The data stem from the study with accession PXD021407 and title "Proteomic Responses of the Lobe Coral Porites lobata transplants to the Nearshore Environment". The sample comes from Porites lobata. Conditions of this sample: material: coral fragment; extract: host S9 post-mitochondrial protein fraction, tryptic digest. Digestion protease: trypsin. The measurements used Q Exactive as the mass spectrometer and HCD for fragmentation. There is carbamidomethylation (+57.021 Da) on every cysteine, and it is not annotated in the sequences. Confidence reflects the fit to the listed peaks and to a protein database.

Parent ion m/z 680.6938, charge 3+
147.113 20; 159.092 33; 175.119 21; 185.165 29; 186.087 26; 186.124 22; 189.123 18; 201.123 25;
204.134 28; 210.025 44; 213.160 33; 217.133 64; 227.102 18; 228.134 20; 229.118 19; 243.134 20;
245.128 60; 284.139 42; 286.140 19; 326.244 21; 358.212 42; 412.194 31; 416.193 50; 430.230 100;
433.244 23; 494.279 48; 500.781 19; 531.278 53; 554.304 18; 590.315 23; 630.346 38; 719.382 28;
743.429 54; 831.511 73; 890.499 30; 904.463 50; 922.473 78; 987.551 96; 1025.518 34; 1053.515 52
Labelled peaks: 147.113 y1 +K; 204.134 y2 +G; 430.230 y4 +PE; 531.278 y5 +T; 630.346 y6 +V; 743.429 y7 +L; 890.499 y8 +F; 987.551 y9 +P; 494.279 y9 2+; 922.473 b9; 1053.515 b10 +M; 186.124 y2-H2O; 412.194 b4-H2O; 719.382 b7-H2O; 904.463 b9-H2O; 1025.518 a10; 185.165 int(LV-CO); 186.087 int(GQ); 201.123 int(VT); 213.160 int(LV); 217.133 int(PF-CO); 227.102 int(PE); 245.128 int(PF); 358.212 int(PFL)
Top hit: ESGRPPLGQMPFLVTPEGK [0.99]
Molecular formula: C91H146N24O27S
Calculated monoisotopic mass: 2039.0510 Da
Share of listed intensity explained: 70%
Cleavages seen: 9 of 18
Protein: Glutathione S-transferase (PLOB_00001228, A0ABN8Q2C5)
Organism: Porites lobata
Neutral mass: 2039.060 Da